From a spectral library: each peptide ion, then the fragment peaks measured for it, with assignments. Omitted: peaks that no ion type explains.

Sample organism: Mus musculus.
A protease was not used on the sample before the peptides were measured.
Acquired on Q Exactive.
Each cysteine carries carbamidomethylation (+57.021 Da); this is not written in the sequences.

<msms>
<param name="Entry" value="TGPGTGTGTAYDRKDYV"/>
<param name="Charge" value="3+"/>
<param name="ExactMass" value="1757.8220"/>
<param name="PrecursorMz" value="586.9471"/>
<productMz>1600.758 1582.748 1503.703 1345.630 1446.682 1485.691 1187.569 136.076 1029.501 958.459 155.081 159.076 1657.771 127.087 1428.670 1288.611 1327.621 795.399 1639.777 281.149 238.118 396.186 1130.551 1270.603 256.129 212.103 313.147 295.140 118.086 251.101 778.369 141.066 279.097 317.144 783.367 435.201</productMz>
<relInt>100.0 68.1 60.7 35.5 27.2 25.6 20.5 16.7 16.0 15.8 15.8 15.3 12.7 12.3 10.6 9.5 8.4 7.1 7.0 5.5 5.2 4.6 4.4 4.2 3.8 3.8 2.9 2.7 2.6 2.4 2.4 2.2 1.8 1.8 1.8 1.5</relInt>
<ion>"y15" "y15-18" "y14" "y12" "y13" "y14-18" "y10" "immonium Y" "y8" "y7" "int GP" "b2" "y16" "int GP-28" "y13-18" "y11" "y12-18" "y6" "y16-18" "y2" "b3-18" "b5-18" "y9" "y11-18" "b3" "int GPG" "b4" "b4-18" "y1" "int YD-28" "y6-17" "b2-18" "int YD" "int GTGT" "b10-18" "int YDR"</ion>
</msms>
Confidence: 0.99

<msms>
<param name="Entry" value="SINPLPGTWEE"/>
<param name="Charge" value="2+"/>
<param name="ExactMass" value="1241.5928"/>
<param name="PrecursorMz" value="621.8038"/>
<productMz>718.300 173.128 201.123 159.091 259.091 315.165 148.060 571.248 412.217 256.128 102.055 442.206 130.050 325.186 700.289 298.139 395.190 508.279 238.118 394.207 463.179 277.099 297.155 928.434 780.420</productMz>
<relInt>100.0 57.1 46.8 45.0 38.6 37.3 29.2 26.7 22.5 20.6 18.9 17.2 16.1 15.3 15.2 13.2 11.4 10.9 10.0 9.8 7.5 6.8 4.8 4.7 4.4</relInt>
<ion>"y6" "a2" "b2" "immonium W" "y2-18" "b3" "y1" "int PGTWE" "b4" "int PGT" "immonium E" "int PGTW" "y1-18" "int INP" "y6-18" "b3-17" "b4-17" "b5-17" "int PGT-18" "b4-18" "y3" "y2" "b3-18" "y8" "b8"</ion>
</msms>
Confidence: 0.99

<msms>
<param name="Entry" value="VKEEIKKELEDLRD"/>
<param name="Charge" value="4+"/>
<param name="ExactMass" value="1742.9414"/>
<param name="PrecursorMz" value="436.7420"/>
<productMz>1743.935 1644.871 403.229 1627.857 1498.770 518.255 1145.622 1258.694 1516.786 889.421 647.297 760.381 486.254 1387.733 290.144 1017.511 685.371 228.170 629.287 629.852</productMz>
<relInt>100.0 79.6 62.7 52.4 47.8 43.0 29.5 21.0 19.1 15.5 15.5 14.8 12.1 10.7 10.1 8.5 8.2 6.2 4.4 3.8</relInt>
<ion>"precursor" "y13" "y3" "y13-17" "y12-18" "y4" "y9" "y10" "y12" "y7" "y5" "y6" "b4" "y11" "y2" "y8" "y11-18^2" "b2" "y5-18" "y10^2"</ion>
</msms>
Confidence: 0.99

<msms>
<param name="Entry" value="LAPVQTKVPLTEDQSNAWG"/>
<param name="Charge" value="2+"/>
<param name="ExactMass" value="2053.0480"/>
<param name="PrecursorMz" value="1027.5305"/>
<productMz>837.518 1792.947 653.399 325.187 554.329 1217.549 159.091 819.509 262.118 426.234 282.181 1869.897 556.261 459.198 101.070 684.317 273.119 1047.659 1852.887 738.462 1978.988 888.467 185.128 157.133 509.309 861.450 312.190 329.181 102.055 1200.512 396.222 610.351 441.236 401.175</productMz>
<relInt>100.0 65.0 60.0 59.2 47.2 35.1 34.0 32.8 26.5 21.1 19.0 17.9 17.8 14.7 14.4 13.8 13.2 12.3 12.1 11.7 11.7 10.5 10.4 9.2 8.9 8.5 8.2 8.2 7.8 7.7 7.2 7.1 7.1 6.9</relInt>
<ion>"b8" "b17" "int PVQTKV" "int PVQ" "int PVQTK" "y11" "immonium W" "b8-18" "y2" "int PVQT" "b3" "y17" "int PLTED" "int SNAW" "immonium Q" "int PLTEDQ" "int SNA" "b10" "y17-17" "b7" "b18" "b17-17^2" "b2" "a2" "b5" "b16^2" "int PLT" "int VQT" "immonium E" "y11-17" "int APVQ" "b6" "int PLTE" "int QSNA"</ion>
</msms>
Confidence: 0.99